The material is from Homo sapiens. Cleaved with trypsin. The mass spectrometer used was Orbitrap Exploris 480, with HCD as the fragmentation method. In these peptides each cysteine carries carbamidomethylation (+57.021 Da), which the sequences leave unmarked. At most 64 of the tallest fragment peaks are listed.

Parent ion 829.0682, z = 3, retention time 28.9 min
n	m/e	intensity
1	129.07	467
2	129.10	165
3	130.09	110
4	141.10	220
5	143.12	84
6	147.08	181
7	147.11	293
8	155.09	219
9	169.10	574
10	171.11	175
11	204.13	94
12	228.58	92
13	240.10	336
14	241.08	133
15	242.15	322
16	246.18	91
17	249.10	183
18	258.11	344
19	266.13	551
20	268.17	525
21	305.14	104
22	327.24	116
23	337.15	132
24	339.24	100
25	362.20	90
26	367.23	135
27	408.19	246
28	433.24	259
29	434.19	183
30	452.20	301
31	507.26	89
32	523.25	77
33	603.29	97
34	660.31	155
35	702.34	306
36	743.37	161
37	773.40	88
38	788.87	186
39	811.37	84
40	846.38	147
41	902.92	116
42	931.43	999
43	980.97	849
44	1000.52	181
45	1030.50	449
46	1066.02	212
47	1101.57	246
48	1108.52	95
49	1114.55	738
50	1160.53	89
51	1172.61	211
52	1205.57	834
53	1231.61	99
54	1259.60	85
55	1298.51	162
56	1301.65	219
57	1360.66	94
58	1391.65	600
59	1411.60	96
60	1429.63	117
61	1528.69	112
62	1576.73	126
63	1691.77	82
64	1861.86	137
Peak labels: {"147.11": "y1 +K", "362.20": "y3 +SQ", "433.24": "y4 +A", "702.34": "y7 +PGD", "1231.61": "y11", "1360.66": "y12 +E", "1576.73": "y14 +SE", "788.87": "y14++", "1691.77": "y15 +D", "846.38": "y15++", "902.92": "y16++ +L", "1861.86": "y17 +G", "931.43": "y17++", "980.97": "y18++ +V", "1030.50": "y19++ +V", "1066.02": "y20++ +A", "1114.55": "y21++ +P", "743.37": "y21+++", "258.11": "b2 +EQ", "129.10": "y1-H2O", "130.09": "y1-NH3", "266.13": "y5-NH3++", "240.10": "b2-H2O", "241.08": "b2-NH3", "337.15": "b3-H2O", "408.19": "b4-H2O", "507.26": "b5-H2O", "1108.52": "b11-NH3", "141.10": "int(PA-CO)", "143.12": "int(AV-CO)", "169.10": "int(PA)", "171.11": "int(AV)", "268.17": "int(PAV)", "367.23": "int(PAVV)"}
Peptide candidates:
* EQPAVVGLDSEEMERLPGDASQK (0.99)
Modified residues: none
Chemical formula: C103H169N29O40S
Calculated monoisotopic mass: 2484.1802 Da
Error: +1.0 ppm
Intensity explained: 61%
Bonds covered: 14 of 22
From protein: mRNA-decapping enzyme 1A (DCP1A, Q9NPI6)
Residues: 230-252
Protein's organism: Homo sapiens
Neutral mass: 2484.183 Da
Further peaks fit a co-eluting peptide: HQWPSEEASMDLVK (2+), giving y2 246.18, b3 452.20, y11 1205.57, b11 1298.51, y12 1391.65, b12 1411.60